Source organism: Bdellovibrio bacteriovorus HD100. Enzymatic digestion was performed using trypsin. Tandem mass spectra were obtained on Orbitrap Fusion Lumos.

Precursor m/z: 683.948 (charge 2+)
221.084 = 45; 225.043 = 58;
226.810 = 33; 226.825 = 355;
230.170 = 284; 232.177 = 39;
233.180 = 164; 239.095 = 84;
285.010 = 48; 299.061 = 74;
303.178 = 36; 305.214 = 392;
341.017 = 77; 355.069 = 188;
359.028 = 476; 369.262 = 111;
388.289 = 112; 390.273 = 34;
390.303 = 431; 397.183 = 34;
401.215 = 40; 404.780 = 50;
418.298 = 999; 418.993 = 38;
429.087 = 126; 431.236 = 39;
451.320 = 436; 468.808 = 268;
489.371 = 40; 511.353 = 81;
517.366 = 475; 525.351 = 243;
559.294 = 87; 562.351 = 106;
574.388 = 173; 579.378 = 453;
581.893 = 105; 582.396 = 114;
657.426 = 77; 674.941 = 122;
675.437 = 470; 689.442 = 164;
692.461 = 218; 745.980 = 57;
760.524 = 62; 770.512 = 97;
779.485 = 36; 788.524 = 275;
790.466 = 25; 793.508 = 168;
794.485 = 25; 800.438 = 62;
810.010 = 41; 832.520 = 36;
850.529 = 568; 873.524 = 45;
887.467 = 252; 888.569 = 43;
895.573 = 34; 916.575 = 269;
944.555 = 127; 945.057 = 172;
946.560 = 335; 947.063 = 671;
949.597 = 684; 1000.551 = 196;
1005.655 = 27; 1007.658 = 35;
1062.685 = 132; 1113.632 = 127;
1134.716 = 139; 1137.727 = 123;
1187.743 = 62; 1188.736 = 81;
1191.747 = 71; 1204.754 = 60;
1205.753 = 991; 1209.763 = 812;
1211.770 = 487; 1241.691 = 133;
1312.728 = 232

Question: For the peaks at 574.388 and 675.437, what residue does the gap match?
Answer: The difference is 101.049, which corresponds to threonine (T), residue mass 101.048.

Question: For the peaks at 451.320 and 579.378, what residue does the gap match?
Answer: The observed gap, 128.058, agrees with the residue mass of glutamine (Q), 128.059.

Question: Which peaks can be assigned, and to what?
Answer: [(418.298, "b1"), (949.597, "y6"), (850.529, "y5"), (517.366, "b2"), (675.437, "b4"), (579.378, "y2"), (451.320, "y1"), (390.303, "a1"), (305.214, "intact tag"), (788.524, "b5"), (916.575, "b6"), (692.461, "y3"), (574.388, "b3"), (793.508, "y4"), (674.941, "precursor-H2O++"), (562.351, "y2-NH3"), (770.512, "b5-H2O"), (657.426, "b4-H2O"), (760.524, "a5"), (489.371, "a2"), (832.520, "y5-H2O")]

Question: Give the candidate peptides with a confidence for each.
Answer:
#1 (tmtpro)-IVGTIQK(tmtpro) (confidence 0.99)
Another precursor seems to contribute: (tmtpro)-K(tmtpro)AQLLSQIQQQR (3+, m/z 683.75): y2 303.178, y3 431.236, y4 559.294, y6 800.438, y7 887.467, y8 1000.551, y9 1113.632, y10 1241.691, y11 1312.728